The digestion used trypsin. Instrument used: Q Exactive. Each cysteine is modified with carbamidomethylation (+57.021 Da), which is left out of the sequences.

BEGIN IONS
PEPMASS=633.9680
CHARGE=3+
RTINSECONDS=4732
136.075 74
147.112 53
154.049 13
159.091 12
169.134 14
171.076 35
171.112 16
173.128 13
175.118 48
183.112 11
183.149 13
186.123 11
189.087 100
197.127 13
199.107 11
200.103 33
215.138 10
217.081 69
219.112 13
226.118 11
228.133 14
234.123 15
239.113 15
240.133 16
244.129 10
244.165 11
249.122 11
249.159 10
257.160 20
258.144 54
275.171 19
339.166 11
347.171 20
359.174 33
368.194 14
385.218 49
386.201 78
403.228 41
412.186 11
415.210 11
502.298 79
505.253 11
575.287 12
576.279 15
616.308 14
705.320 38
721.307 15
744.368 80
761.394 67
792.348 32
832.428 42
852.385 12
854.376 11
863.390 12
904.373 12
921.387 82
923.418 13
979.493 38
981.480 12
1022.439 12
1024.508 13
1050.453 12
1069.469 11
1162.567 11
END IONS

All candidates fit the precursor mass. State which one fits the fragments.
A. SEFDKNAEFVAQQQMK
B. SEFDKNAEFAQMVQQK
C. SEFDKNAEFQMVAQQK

Selected: B, SEFDKNAEFAQMVQQK. Matching b and y ions: 7 for A, 11 for B and 9 for C.

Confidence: 99%
Explained peaks: y1 at 147.112, a2 at 189.087, int AQ at 200.103, b2 at 217.081, int FA at 219.112, int VQ at 228.133, int DK at 244.129, y2-H2O at 257.160, y2-NH3 at 258.144, y2 at 275.171, int FAQ at 347.171, int QMV at 359.174, y3-H2O at 385.218, y3-NH3 at 386.201, y3 at 403.228, y4 at 502.298, y5-NH3 at 616.308, b6 at 721.307, y6-NH3 at 744.368, y6 at 761.394, b7 at 792.348, y7 at 832.428, b8-NH3 at 904.373, b8 at 921.387, y8 at 979.493, b9-H2O at 1050.453